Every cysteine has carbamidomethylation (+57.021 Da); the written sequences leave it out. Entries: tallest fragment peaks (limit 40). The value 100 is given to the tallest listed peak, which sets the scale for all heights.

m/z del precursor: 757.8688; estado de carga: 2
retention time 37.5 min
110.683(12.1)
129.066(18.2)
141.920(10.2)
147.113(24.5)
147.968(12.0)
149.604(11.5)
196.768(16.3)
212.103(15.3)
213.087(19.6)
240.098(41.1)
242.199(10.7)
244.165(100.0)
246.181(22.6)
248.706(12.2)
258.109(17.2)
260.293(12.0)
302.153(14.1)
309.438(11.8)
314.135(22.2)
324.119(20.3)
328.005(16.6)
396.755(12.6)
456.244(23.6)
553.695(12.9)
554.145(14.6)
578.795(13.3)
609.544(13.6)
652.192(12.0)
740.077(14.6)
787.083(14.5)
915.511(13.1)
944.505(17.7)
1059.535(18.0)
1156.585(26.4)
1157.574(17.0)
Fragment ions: b2-H2O at 240.098, y10 at 1156.585, y1 at 147.113, internal-DQVI at 456.244, y2 at 246.181, internal-TPD at 314.135, y9 at 1059.535, y8 at 944.505, b2 at 258.109, y10++ at 578.795
Proposed peptides:
#1 EQTPDENDQVIVK (near certain)
Modified residues: none
Molecular formula: C63H103N17O26
Mass error: -2.0 ppm
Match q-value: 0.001
Measured neutral mass: 1513.723 Da
Order not fixed by the main ion series: E1-Q2, E6-I11

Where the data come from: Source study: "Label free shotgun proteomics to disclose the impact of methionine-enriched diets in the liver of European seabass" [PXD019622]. The biological material was derived from Dicentrarchus labrax. Sample details: material: liver; time: 85 days of feeding. Digestion was done with trypsin. MS instrument: Q Exactive.